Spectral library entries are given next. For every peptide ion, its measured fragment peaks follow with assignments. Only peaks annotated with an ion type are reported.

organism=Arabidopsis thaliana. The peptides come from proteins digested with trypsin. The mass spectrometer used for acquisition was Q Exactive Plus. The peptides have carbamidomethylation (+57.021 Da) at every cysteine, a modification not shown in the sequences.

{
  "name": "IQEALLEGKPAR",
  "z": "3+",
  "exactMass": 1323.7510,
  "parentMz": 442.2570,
  "peak_mz": [101.07,102.06,175.12,225.12,242.15,314.17,329.15,329.19,343.21,385.73,425.20,477.79,528.33,533.31,542.31,597.34,597.83,606.34,657.37,770.45,883.54,954.57],
  "ab": [1111,1749,5385,1866,3347,3216,1601,1113,6879,3841,2144,2413,8666,1958,3199,3783,4497,1609,10000,6790,2130,1964],
  "ann": ["Q immonium","E immonium","y_1","b_2-NH3","b_2","internal EAL","internal QEA","y_6++","y_3","y_7++","b_4-NH3","y_9++","y_5","y_10-H2O++","y_10++","y_11-H2O++","y_11-NH3++","y_11++","y_6","y_7","y_8","y_9"]
}
Reliability: 0.99

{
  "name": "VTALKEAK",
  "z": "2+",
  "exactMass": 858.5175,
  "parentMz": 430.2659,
  "peak_mz": [72.08,74.06,84.04,84.08,86.10,102.06,129.10,130.09,145.10,147.11,173.09,173.13,183.11,201.12,218.15,242.19,254.15,329.18,330.21,347.19,380.73,421.26,442.27,475.28,588.37,659.41,760.46],
  "ab": [10000,878,1102,2986,5664,333,5630,950,414,1730,547,3733,1357,2435,1744,398,807,662,897,953,2878,345,481,922,1143,3799,1971],
  "ann": ["V immonium","T immonium","E-H2O immonium","K-NH3 immonium","L/I immonium","E immonium","y_1-H2O","y_1-NH3","internal TA-CO","y_1","internal TA","a_2","b_2-H2O","b_2","y_2","internal LK","b_3-H2O","y_3-H2O","y_6++","y_3","y_7++","prec-H2O++","internal ALKE","y_4","y_5","y_6","y_7"]
}
Reliability: 0.99

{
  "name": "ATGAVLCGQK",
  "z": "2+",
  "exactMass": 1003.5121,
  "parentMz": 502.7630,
  "peak_mz": [72.08,74.06,84.05,84.08,86.10,101.07,129.07,129.10,130.09,131.08,143.12,145.10,147.11,155.08,159.08,171.11,173.09,185.17,212.10,213.16,228.13,230.11,258.15,273.16,274.12,275.17,301.15,329.18,332.19,341.22,346.12,352.69,492.22,493.76,605.31,704.38,775.41,832.44,933.48],
  "ab": [3635,2673,447,1963,2106,920,572,4893,776,553,711,9248,2190,2408,1683,531,5864,503,4116,423,1273,3728,717,1448,641,610,2411,818,2825,528,807,545,5269,536,7983,5439,2109,10000,684],
  "ann": ["V immonium","T immonium","Q-NH3 immonium","K-NH3 immonium","L/I immonium","Q immonium","internal GA","y_1-H2O","y_1-NH3","internal TG-CO","internal AV-CO","a_2","y_1","b_2-H2O","internal TG","internal AV","b_2","internal VL-CO","b_3-H2O","internal VL","internal GAV","b_3","y_2-NH3","a_4","internal LC","y_2","b_4","internal TGAV","y_3","internal GAVL","internal CGQ","y_6++","y_4","prec-H2O++","y_5","y_6","y_7","y_8","y_9"]
}
Reliability: 0.99